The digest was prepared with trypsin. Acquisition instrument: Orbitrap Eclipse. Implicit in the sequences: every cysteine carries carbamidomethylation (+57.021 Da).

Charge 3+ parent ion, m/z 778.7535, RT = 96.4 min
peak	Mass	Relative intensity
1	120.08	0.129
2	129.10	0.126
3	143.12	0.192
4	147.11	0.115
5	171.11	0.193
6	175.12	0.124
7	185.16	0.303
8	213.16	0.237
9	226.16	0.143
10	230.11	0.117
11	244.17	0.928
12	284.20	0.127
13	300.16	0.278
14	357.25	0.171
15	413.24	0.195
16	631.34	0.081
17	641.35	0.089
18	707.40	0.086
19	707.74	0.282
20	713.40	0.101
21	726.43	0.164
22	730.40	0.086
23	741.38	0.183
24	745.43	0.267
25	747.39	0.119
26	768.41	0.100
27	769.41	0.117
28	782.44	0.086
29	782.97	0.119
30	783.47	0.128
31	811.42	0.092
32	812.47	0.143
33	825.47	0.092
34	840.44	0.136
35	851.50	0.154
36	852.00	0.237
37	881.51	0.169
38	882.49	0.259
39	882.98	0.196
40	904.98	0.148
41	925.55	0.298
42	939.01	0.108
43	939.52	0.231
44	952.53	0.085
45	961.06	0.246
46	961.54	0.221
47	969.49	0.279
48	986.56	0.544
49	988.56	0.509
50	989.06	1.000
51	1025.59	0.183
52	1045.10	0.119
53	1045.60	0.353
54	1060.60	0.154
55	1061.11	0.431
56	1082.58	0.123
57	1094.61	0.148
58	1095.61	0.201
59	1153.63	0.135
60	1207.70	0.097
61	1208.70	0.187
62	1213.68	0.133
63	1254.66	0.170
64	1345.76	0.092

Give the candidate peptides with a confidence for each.
1. AVEILGLQQQTAIEVTEAAHGR 99%

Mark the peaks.
143.12 a2 | 171.11 b2 | 175.12 y1 | 300.16 b3 | 413.24 b4 | 741.38 y7 | 747.39 y14-NH3^2 | 811.42 y15-NH3^2 | 840.44 y8 | 904.98 y17^2 | 952.53 b9 | 961.54 y18^2 | 969.49 y9 | 1082.58 y10 | 1153.63 y11 | 1254.66 y12

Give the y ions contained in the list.
y1, y7, y8, y9, y10, y11, y12, y17 and y18.

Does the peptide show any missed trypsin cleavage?
None were missed.

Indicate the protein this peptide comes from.
Uncharacterized HTH-type transcriptional regulator Rv0377 (Rv0377, P9WMF7), residues 68 to 89.

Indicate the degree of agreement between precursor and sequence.
Theoretical m/z = 778.7519, thus error = +2.0 ppm.